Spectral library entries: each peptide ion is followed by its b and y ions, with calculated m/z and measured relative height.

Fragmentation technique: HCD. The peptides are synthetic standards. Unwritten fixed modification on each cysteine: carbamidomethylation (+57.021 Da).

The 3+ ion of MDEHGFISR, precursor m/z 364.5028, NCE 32
175.119	28	y1
247.075	1	b2
257.092	1	b4^2+
261.655	1	y4^2+
262.151	25	y2
358.696	49	y6^2+
375.235	25	y3
423.217	2	y7^2+
480.730	9	y8^2+
522.303	20	y4
570.198	1	b5
579.325	100	y5
716.384	12	y6
717.266	1	b6

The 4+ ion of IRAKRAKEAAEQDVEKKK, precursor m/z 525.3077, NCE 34
147.113	24	y1
202.155	3	y3^2+
275.208	21	y2
316.211	32	y5^2+
365.896	14	b10^3+
373.724	7	y6^2+
403.303	15	y3
408.911	25	b11^3+
412.783	2	b7^2+
437.753	10	y7^2+
451.597	22	b12^3+
477.304	6	b8^2+
489.939	62	b13^3+
502.275	3	y8^2+
512.822	13	b9^2+
522.962	5	b14^3+
532.345	38	y4
548.341	37	b10^2+
612.862	100	b11^2+
631.414	23	y5
651.373	33	b17^3+
676.891	17	b12^2+
734.405	99	b13^2+
746.441	35	y6
783.939	12	b14^2+
848.460	32	b15^2+
874.499	6	y7
912.508	8	b16^2+

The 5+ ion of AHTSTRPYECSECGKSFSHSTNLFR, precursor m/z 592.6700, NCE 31
175.119	40	y1
209.103	13	b2
322.187	23	y2
325.685	4	y5^2+
369.201	8	y6^2+
397.183	19	b4
435.271	31	y3
437.730	19	y7^2+
481.246	15	y8^2+
514.249	13	y13^3+
549.314	85	y4
554.780	12	y9^2+
586.274	36	y15^3+
598.296	39	y10^2+
645.780	17	b11^2+
650.362	87	y5
690.855	22	y12^2+
710.302	17	b12^2+
737.394	100	y6
741.650	18	b19^3+
770.870	16	y13^2+
818.828	9	b14^2+
835.391	17	y14^2+
874.453	9	y7

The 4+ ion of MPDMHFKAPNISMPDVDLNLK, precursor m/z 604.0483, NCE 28
147.113	5	y1
260.197	2	y2
344.127	5	b3
351.213	1	y6^2+
374.240	7	y3
457.253	100	y8^2+
487.324	11	y4
500.898	1	b13^3+
522.773	7	y9^2+
528.244	1	b9^2+
585.265	9	b10^2+
602.351	33	y5
612.227	4	b5
641.807	8	b11^2+
685.323	35	b12^2+
701.419	24	y6
750.843	22	b13^2+
756.360	2	b20^3+
759.295	4	b6
816.446	23	y7
856.883	9	b15^2+
913.499	98	y8
958.427	4	b8
1044.539	4	y9
1131.571	2	y10
1169.523	1	b10

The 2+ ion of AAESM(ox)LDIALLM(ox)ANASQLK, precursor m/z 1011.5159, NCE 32
143.081	34	b2
147.113	21	y1
260.197	35	y2
272.124	26	b3
388.255	13	y3
475.287	69	y4
506.192	44	b5
546.325	39	y5
619.276	23	b6
660.367	48	y6
731.405	77	y7
734.303	61	b7
847.387	25	b8
878.440	69	y8
918.424	17	b9
991.524	76	y9
1104.608	84	y10
1175.645	100	y11
1288.729	40	y12
1403.756	53	y13
1516.840	18	y14

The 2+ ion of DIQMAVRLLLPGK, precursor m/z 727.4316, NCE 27
147.113	7	y1
204.134	3	y2
229.118	4	b2
301.187	100	y3
357.177	6	b3
407.716	3	b7^2+
414.271	17	y4
464.258	2	b8^2+
488.217	2	b4
520.800	2	b9^2+
527.355	1	y5
549.347	2	y10^2+
559.254	4	b5
577.342	1	b10^2+
613.376	12	y11^2+
640.439	1	y6
658.323	1	b6
669.918	8	y12^2+
796.540	4	y7
814.424	2	b7
895.609	4	y8
927.508	5	b8
966.646	6	y9
1040.592	20	b9
1097.686	8	y10
1153.676	87	b10
1225.745	2	y11
1307.750	3	b12

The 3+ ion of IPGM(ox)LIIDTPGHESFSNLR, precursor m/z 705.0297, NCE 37
175.119	32	y1
211.144	24	b2
268.166	11	b3
288.203	7	y2
402.246	7	y3
415.201	65	b4
489.278	15	y4
495.244	47	y8^2+
523.754	19	y9^2+
528.285	33	b5
572.281	95	y10^2+
622.805	44	y11^2+
636.346	21	y5
641.369	14	b6
680.318	9	y12^2+
723.378	100	y6
736.860	26	y13^2+
793.402	15	y14^2+
849.944	6	y15^2+
852.421	88	y7
869.480	8	b8
989.480	18	y8
1046.501	33	y9
1143.554	80	y10
1244.602	25	y11
1359.629	36	y12
1472.713	22	y13
1585.797	5	y14

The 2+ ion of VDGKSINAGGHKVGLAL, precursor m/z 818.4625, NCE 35
132.102	30	y1
203.139	33	y2
215.103	31	b2
272.124	19	b3
400.219	41	b4
487.251	100	b5
582.810	24	b12^2+
600.408	43	y6
632.344	17	b13^2+
711.415	24	y15^2+
717.397	26	b15^2+
737.467	26	y7
752.915	29	b16^2+
768.928	20	y16^2+
851.510	45	y9
922.547	28	y10
1036.590	88	y11
1149.674	28	y12
1164.612	19	b12
1236.706	58	y13

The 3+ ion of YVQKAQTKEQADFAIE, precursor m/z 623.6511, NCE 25
148.060	97	y1
261.145	32	y2
263.139	9	b2
332.182	1	y3
359.698	1	b6^2+
391.198	10	b3
519.293	4	b4
590.330	6	b5
602.820	1	b10^2+
638.338	6	b11^2+
695.852	16	b12^2+
718.388	9	b6
769.386	29	b13^2+
804.904	100	b14^2+
819.436	8	b7
853.441	4	y15^2+
861.446	30	b15^2+
947.531	2	b8
1076.573	2	b9
1204.632	2	b10
1275.669	1	b11

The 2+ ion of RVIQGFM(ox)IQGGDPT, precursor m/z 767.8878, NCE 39
120.066	2	y1
217.118	100	y2
256.177	4	b2
332.145	2	y3
369.261	6	b3
424.726	2	b7^2+
446.188	1	y5
497.319	6	b4
554.341	7	b5
573.808	1	b10^2+
574.247	1	y6
701.409	9	b6
848.445	6	b7
961.529	1	b8
1089.587	1	b9
1146.609	1	b10
1203.630	1	b11
1318.657	2	b12

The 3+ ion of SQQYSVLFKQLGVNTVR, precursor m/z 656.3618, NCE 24
175.119	2	y1
216.098	41	b2
274.187	1	y2
323.188	1	y6^2+
344.156	13	b3
375.235	1	y3
379.730	1	y7^2+
443.759	1	y8^2+
489.278	6	y4
507.220	4	b4
507.806	6	y9^2+
541.287	1	b9^2+
581.341	9	y10^2+
588.346	4	y5
594.252	1	b5
605.317	5	b10^2+
637.883	15	y11^2+
645.368	32	y6
661.859	3	b11^2+
687.417	10	y12^2+
693.320	1	b6
730.933	33	y13^2+
739.904	1	b13^2+
758.452	8	y7
806.404	2	b7
812.464	53	y14^2+
876.494	100	y15^2+
886.510	8	y8
953.473	2	b8
1014.605	3	y9
1081.568	1	b9
1161.674	2	y10
1209.626	1	b10
1274.758	1	y11

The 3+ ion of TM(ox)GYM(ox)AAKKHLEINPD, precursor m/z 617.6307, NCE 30
134.045	2	y1
231.098	100	y2
249.090	9	b2
306.112	2	b3
345.140	5	y3
469.175	2	b4
632.812	2	b11^2+
687.248	1	b6
697.334	5	b12^2+
753.876	9	b13^2+
801.901	12	y14^2+
810.897	30	b14^2+

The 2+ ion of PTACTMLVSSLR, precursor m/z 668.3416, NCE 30
175.119	10	y1
199.108	39	b2
270.145	18	b3
288.203	2	y2
375.235	6	y3
430.175	14	b4
462.267	33	y4
531.223	6	b5
533.773	6	y9^2+
561.336	36	y5
662.264	6	b6
674.420	41	y6
775.348	6	b7
805.460	44	y7
906.508	55	y8
1066.538	59	y9
1137.575	100	y10
1238.623	48	y11

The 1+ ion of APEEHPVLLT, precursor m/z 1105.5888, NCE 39
120.066	1	y1
169.097	39	b2
233.150	11	y2
298.140	44	b3
346.234	3	y3
427.182	49	b4
542.355	8	y5
564.241	100	b5
661.294	32	b6
679.414	1	y6
760.362	20	b7
873.446	8	b8
986.531	2	b9